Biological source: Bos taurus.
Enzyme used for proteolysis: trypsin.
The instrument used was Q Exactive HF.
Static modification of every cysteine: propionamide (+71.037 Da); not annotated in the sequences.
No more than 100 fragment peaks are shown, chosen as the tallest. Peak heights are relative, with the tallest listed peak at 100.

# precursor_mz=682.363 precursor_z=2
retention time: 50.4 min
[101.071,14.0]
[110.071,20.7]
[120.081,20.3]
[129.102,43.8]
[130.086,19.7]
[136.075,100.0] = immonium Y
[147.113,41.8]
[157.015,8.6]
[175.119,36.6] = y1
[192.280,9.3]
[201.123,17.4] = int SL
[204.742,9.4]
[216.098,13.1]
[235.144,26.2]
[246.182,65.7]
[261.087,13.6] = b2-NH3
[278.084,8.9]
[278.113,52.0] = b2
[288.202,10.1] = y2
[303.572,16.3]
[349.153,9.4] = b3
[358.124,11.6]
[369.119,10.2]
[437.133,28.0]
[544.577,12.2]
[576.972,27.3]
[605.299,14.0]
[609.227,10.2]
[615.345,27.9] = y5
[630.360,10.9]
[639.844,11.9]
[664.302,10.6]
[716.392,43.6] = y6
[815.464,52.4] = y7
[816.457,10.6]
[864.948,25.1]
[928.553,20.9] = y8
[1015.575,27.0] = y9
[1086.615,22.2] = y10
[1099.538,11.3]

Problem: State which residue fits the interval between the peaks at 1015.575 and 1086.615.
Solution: The residue mass of alanine (A) is 71.037, which matches the gap of 71.040.

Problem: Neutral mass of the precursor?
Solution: 1362.711 Da. Working: subtract the proton mass 1.00728 from the m/z, then multiply by 2.

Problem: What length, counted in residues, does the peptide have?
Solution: The peptide has 12 residues.

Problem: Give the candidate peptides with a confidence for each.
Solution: YNASLVTPETLR (0.99)

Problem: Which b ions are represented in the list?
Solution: b2 and b3.

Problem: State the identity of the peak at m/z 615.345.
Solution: Identity of m/z 615.345: y5 - the last 5 residues (PETLR), charge 1+.

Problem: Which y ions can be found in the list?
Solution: y1, y2, y5, y6, y7, y8, y9 and y10.